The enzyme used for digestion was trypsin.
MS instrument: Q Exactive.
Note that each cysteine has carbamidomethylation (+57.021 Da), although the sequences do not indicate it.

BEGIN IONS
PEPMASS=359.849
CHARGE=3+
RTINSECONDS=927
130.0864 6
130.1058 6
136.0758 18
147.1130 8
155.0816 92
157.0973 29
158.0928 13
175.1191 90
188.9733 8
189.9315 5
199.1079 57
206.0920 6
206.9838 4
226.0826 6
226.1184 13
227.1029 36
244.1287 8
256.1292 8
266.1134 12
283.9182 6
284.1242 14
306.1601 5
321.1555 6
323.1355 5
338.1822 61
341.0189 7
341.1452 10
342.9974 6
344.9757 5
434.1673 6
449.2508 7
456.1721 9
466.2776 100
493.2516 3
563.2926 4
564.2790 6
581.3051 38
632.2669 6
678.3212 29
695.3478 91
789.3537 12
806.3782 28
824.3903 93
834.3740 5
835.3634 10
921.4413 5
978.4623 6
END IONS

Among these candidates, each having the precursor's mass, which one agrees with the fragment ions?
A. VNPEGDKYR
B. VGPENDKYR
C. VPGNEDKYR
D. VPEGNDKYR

B, which is VGPENDKYR. Matching the b and y ions to the spectrum gives 5 for A, 9 for B, 6 for C and 6 for D.

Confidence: 0.99
Identified fragments:
- 136.0758: imm. Y
- 155.0816: int GP
- 157.0973: b2
- 158.0928: y1-NH3
- 175.1191: y1
- 199.1079: int PE-CO
- 227.1029: int PE
- 244.1287: int DK
- 266.1134: int GPE-H2O
- 284.1242: int GPE
- 321.1555: y2-NH3
- 323.1355: int PEN-H2O
- 338.1822: y2
- 341.1452: int PEN
- 449.2508: y3-NH3
- 456.1721: int PEND
- 466.2776: y3
- 563.2926: y4-H2O
- 564.2790: y4-NH3
- 581.3051: y4
- 678.3212: y5-NH3
- 695.3478: y5
- 806.3782: y6-H2O
- 824.3903: y6
- 921.4413: y7
- 978.4623: y8